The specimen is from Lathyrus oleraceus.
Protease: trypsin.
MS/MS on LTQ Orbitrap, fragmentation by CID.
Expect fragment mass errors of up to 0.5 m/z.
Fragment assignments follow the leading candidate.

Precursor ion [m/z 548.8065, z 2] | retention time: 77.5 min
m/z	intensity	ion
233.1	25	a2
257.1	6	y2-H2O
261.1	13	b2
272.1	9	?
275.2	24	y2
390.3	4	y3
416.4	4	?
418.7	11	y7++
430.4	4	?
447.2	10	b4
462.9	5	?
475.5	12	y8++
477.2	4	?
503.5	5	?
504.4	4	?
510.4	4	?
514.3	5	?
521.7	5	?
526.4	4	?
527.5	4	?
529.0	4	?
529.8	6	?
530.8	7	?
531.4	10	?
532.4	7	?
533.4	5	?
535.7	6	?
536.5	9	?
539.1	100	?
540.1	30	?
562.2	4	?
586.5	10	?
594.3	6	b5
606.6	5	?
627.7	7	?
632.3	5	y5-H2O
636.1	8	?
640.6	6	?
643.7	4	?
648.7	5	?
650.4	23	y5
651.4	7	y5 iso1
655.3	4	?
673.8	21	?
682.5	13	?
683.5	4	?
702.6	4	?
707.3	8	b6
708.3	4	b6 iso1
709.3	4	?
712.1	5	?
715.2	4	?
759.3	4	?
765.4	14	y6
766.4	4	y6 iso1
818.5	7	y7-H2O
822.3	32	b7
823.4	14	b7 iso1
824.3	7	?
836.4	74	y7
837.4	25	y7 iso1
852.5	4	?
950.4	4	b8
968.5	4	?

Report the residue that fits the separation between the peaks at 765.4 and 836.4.
Delta = 71.0; match: alanine (A) (residue mass 71.0).

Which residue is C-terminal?
K, lysine.

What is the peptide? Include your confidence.
1. FLADFIDKK	firm, 99%

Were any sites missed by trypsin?
1, C-terminal to K8.

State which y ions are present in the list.
y2, y3, y5, y6, y7 and y8.